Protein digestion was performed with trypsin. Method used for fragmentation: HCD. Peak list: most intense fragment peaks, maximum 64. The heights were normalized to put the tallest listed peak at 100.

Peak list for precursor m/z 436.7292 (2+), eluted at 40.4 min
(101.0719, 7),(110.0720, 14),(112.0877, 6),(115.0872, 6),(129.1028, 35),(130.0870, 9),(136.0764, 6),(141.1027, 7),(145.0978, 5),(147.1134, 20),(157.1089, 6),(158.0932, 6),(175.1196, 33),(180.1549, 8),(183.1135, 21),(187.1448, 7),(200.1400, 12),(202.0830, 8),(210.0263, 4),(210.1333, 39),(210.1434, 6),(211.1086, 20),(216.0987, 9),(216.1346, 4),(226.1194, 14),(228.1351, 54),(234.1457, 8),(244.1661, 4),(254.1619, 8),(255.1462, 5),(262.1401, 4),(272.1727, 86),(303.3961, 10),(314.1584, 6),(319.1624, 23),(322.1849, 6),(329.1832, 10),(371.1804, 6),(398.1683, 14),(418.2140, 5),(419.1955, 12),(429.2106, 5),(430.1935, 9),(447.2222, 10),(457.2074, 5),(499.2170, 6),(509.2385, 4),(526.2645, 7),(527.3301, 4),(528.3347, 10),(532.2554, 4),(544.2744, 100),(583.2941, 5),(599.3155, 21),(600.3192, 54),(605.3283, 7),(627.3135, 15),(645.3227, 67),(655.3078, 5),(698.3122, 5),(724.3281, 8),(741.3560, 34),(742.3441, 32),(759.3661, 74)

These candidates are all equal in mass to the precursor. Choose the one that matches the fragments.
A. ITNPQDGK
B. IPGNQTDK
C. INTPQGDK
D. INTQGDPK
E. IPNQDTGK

The answer is C. Matched ions (b and y): 6 for A, 3 for B, 9 for C, 7 for D and 2 for E.

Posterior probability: 99%
Ions assigned: [(101.0719, "imm(Q)"), (129.1028, "y1-18"), (130.0870, "y1-17"), (147.1134, "y1"), (200.1400, "a2"), (211.1086, "b2-17"), (216.0987, "int(NT)"), (226.1194, "int(PQ)"), (228.1351, "b2"), (262.1401, "y2"), (314.1584, "y6-18(2+)"), (319.1624, "y3"), (329.1832, "b3"), (371.1804, "y7-18(2+)"), (398.1683, "int(PQGD)"), (429.2106, "y4-18"), (430.1935, "y4-17"), (447.2222, "y4"), (526.2645, "y5-18"), (544.2744, "y5"), (627.3135, "y6-18"), (645.3227, "y6"), (741.3560, "y7-18"), (742.3441, "y7-17"), (759.3661, "y7")]